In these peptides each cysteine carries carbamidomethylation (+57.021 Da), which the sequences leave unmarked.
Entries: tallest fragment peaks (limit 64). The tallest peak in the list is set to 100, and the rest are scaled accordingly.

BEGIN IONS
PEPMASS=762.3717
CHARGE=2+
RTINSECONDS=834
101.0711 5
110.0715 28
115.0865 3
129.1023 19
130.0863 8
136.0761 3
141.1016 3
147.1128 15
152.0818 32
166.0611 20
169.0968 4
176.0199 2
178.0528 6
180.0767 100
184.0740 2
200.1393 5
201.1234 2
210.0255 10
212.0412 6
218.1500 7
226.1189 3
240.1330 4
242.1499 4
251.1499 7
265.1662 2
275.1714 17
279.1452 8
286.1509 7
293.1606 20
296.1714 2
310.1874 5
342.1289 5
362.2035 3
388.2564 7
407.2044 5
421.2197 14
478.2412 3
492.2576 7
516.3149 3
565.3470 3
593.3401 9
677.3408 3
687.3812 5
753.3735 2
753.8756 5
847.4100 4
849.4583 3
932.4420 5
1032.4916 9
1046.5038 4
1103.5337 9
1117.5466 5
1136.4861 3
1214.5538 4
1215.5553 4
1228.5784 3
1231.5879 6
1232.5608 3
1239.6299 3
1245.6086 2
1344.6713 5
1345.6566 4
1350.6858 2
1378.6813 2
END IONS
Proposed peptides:
#1 (+42.01)-HLQAGQCGNQIGAK (uncertain, 50%)
#2 (+42.01)-HIQAGQCGNQIGAK (uncertain, 50%)
Peak labels (first sequence): [(147.1128, "y1"), (218.1500, "y2"), (275.1714, "y3"), (388.2564, "y4"), (516.3149, "y5"), (687.3812, "y7"), (847.4100, "y8"), (1032.4916, "y10"), (1103.5337, "y11"), (1231.5879, "y12"), (1344.6713, "y13"), (180.0767, "b1"), (293.1606, "b2"), (421.2197, "b3"), (492.2576, "b4"), (677.3408, "b6"), (1136.4861, "b10"), (129.1023, "y1-H2O"), (130.0863, "y1-NH3"), (200.1393, "y2-H2O"), (201.1234, "y2-NH3"), (1214.5538, "y12-NH3"), (1232.5608, "b11-NH3"), (152.0818, "a1"), (265.1662, "a2"), (753.3735, "prec-H2O++"), (242.1499, "int. LQ"), (101.0711, "Imm-Q"), (110.0715, "Imm-H"), (1215.5553, "y12-NH3 iso1")]

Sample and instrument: The specimen is from Homo sapiens. Recorded for this sample: run type: fraction series; material: post-mortem brain tissue; clinical group: dementia; fraction: ERLIC fraction 05. Frag. method: HCD.